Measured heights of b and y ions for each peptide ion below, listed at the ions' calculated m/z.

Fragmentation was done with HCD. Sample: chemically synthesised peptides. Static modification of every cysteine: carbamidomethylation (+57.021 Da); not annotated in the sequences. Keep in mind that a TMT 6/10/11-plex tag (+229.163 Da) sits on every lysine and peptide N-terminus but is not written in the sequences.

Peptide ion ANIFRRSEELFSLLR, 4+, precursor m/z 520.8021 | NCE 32
175.1190;73 y1
244.6632;2 y4(2+)
288.2030;17 y2
318.1974;10 y5(2+)
329.8732;12 b6(3+)
358.8839;12 b7(3+)
401.2871;22 y3
401.8980;49 b8(3+)
415.2502;12 b2
416.2556;7 b5(2+)
444.9122;93 b9(3+)
482.6069;27 b10(3+)
488.3191;100 y4
518.2913;5 y12(3+)
528.3343;10 b3
531.6298;20 b11(3+)
560.6404;46 b12(3+)
598.3351;85 b13(3+)
625.3486;5 y10(2+)
635.3875;56 y5
636.0298;49 b14(3+)
666.8647;5 b9(2+)
748.4716;24 y6
840.4570;12 b12(2+)
877.5142;12 y7
896.9990;15 b13(2+)

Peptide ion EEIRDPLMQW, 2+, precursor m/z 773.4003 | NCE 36
205.0972;13 y1
333.1557;16 y2
359.2128;37 b1
436.7374;100 b5(2+)
464.1962;7 y3
485.2638;9 b6(2+)
488.2554;73 b2
541.8058;40 b7(2+)
601.3395;36 b3
607.3260;51 b8(2+)
671.3553;57 b9(2+)
674.3331;24 y5
757.4406;10 b4
789.3600;3 y6
872.4675;67 b5
945.4611;9 y7
969.5203;4 b6
1058.5452;34 y8
1082.6044;18 b7
1187.5878;25 y9
1213.6448;22 b8
1341.7034;6 b9

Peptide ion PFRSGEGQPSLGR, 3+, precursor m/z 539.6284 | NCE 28
175.1190;37 y1
232.1404;8 y2
265.1583;27 y5(2+)
315.6999;13 b3(2+)
345.2245;12 y3
359.2159;3 b4(2+)
387.7266;3 b5(2+)
432.2565;17 y4
452.2479;24 b6(2+)
474.2914;11 b2
480.7587;13 b7(2+)
529.3093;100 y5
544.7880;69 b8(2+)
572.2969;4 y11(2+)
593.3143;7 b9(2+)
636.8303;53 b10(2+)
645.8311;4 y12(2+)
657.3679;6 y6
693.3724;17 b11(2+)
714.3893;36 y7
721.8831;40 b12(2+)
843.4319;4 y8
900.4534;10 y9
960.5101;4 b7
987.4854;18 y10
1088.5686;9 b8
1272.6534;2 b10

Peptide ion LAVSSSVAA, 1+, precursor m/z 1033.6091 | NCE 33
343.2543;59 b1
414.2914;100 b2
513.3598;87 b3
600.3918;42 b4
687.4238;40 b5
774.4559;76 b6
873.5243;59 b7
944.5614;43 b8

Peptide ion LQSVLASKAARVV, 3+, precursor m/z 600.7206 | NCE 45
118.0863;5 y1
217.1547;7 y2
343.2543;83 b1
373.2558;7 y3
436.7976;7 y6(2+)
444.2929;14 y4
471.3128;82 b2
480.3136;8 y7(2+)
515.3300;23 y5
515.8322;11 y8(2+)
558.3448;100 b3
572.3742;15 y9(2+)
621.9084;5 y10(2+)
643.4158;21 b8(2+)
657.4133;78 b4
665.4244;12 y11(2+)
678.9344;15 b9(2+)
714.4529;18 b10(2+)
729.4537;29 y12(2+)
770.4974;44 b5
841.5345;17 b6
928.5665;9 b7
959.6199;13 y7
1030.6571;23 y8
1143.7411;25 y9
1242.8096;10 y10
1329.8416;15 y11
1457.9001;6 y12